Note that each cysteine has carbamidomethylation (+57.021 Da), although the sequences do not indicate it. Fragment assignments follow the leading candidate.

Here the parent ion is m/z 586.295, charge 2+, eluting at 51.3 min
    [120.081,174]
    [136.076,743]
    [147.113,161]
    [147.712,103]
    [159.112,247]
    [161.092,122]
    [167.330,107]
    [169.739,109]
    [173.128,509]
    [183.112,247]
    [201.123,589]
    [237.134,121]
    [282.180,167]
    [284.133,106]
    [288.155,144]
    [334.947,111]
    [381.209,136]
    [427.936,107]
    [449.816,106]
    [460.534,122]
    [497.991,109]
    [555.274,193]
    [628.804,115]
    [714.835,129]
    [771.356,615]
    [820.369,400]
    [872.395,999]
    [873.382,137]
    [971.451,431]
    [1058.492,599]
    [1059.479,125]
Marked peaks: y1 +K (147.113), y3 +FS (381.209), y5 +SS (555.274), y7 +SE (771.356), y8 +T (872.395), y9 +V (971.451), y10 +S (1058.492), b2 +IS (201.123), b2-H2O (183.112), b3-H2O (282.180), a2 (173.128), internal SVT (288.155), immonium F (120.081)
Ranked matches:
* ISVTSESSFSK [99%]
Formula: C50H82N12O20
Calculated monoisotopic mass: 1170.5768 Da
Matched intensity: 61%
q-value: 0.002
Neutral mass: 1170.575 Da
Stretches of unproven order: S5-E6, F9-S10

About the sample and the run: Species listed for the study: Physcomitrium patens and Arabidopsis thaliana. Proteins were subjected to digestion with trypsin. Recorded on Q Exactive.